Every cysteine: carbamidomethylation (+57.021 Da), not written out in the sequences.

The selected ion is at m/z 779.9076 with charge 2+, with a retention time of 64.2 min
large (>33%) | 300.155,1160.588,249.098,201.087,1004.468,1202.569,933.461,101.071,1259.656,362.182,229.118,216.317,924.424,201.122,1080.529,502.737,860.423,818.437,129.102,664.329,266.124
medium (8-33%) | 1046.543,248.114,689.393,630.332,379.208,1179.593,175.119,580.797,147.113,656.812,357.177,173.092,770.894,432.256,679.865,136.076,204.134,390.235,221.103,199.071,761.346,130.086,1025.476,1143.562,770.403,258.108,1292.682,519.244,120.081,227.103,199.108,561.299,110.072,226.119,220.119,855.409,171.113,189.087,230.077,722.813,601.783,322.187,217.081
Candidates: {"AEVVNLDEKESGIR": "secure"}
Chemical formula: C65H111N19O25 | Bonds covered: 10 of 13 | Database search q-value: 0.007 | Observed mass: 1557.801 Da
Assignments: 175.119 is y1, 432.256 is y4, 561.299 is y5, 689.393 is y6, 818.437 is y7, 933.461 is y8, 1046.543 is y9, 1160.588 is y10, 580.797 is y10^2, 1259.656 is y11, 630.332 is y11^2, 679.865 is y12^2, 201.087 is b2, 300.155 is b3, 1143.562 is y10-NH3, 173.092 is a2, 770.894 is p-H2O^2

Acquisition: Conditions of this sample: organism: microbial mat metagenome (Epsilon- and Gammaproteobacteria); material: filamentous microbial biofilm; setting: shallow-water marine gas vent, about 3 m depth; extract: total protein, Laemmli buffer and urea, in-gel trypsin digest; method: label-free nanoLC-MS/MS, C18, Q Exactive HF, data-dependent acquisition. enzyme=trypsin.